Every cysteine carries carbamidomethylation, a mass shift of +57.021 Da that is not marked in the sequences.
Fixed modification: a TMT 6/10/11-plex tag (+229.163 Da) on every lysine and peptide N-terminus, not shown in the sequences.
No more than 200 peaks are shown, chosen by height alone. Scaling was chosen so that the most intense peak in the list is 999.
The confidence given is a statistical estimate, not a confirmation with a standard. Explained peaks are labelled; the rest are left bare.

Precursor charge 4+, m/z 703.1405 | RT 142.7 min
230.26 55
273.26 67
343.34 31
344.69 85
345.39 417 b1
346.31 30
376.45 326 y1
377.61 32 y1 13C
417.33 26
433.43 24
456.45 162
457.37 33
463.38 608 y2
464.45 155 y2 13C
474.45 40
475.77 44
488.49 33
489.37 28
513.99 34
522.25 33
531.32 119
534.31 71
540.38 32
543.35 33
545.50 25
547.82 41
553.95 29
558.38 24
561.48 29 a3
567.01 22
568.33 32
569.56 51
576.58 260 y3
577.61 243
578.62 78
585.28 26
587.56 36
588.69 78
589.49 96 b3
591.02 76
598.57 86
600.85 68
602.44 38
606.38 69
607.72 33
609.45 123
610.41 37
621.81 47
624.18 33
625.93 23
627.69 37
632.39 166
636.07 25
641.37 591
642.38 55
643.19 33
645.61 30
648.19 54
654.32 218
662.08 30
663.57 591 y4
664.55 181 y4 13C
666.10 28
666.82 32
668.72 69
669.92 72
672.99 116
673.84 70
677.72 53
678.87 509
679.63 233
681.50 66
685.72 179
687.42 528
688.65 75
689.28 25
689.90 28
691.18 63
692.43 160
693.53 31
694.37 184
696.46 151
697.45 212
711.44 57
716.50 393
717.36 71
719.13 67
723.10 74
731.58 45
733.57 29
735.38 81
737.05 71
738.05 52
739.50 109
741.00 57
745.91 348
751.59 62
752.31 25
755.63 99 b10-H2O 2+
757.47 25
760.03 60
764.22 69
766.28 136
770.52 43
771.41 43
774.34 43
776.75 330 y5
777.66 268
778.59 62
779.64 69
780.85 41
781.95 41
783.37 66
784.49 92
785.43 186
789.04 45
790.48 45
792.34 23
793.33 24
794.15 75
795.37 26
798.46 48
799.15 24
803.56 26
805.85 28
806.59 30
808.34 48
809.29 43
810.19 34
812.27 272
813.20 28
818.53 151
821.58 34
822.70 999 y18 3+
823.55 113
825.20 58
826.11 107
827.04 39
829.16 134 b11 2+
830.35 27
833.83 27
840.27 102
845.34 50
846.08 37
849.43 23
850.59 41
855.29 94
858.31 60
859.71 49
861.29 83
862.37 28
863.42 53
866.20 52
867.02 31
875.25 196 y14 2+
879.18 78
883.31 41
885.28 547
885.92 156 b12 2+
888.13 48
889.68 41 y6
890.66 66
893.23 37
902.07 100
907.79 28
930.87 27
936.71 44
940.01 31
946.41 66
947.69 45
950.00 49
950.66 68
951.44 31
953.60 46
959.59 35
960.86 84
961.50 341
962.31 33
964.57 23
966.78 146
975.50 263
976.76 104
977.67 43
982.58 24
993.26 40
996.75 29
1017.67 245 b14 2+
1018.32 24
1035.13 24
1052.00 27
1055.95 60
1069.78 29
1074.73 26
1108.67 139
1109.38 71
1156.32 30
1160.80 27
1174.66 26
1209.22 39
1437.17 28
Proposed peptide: DPFDKPSQPGELEILSISK with a sodium ion in place of a proton (+21.982 Da) (unlocalised) (confidence 0.90)
Protein: Titin (Ttn, A2ASS6); Residues: 32215-32233

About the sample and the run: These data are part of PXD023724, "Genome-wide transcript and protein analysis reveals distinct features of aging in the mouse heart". Source organism: Mus musculus. Cross-sectional aging study of hearts from genetically diverse Diversity Outbred mice at 6, 12 and 18 months of age, combining transcriptome and TMT proteome data to find age-related changes and genetic loci modulating them. Ten mice of mixed age and sex were labelled per TMT 10-plex batch, and each batch was fractionated. The sample: strain: Diversity Outbred; material: heart; mixed in run: 10 mice of ages 6, 12 and 18 months, both sexes. Proteins were subjected to digestion with trypsin. MS2 spectra: CID, acquired on Orbitrap Fusion. Expect fragment mass errors of up to 0.5 m/z.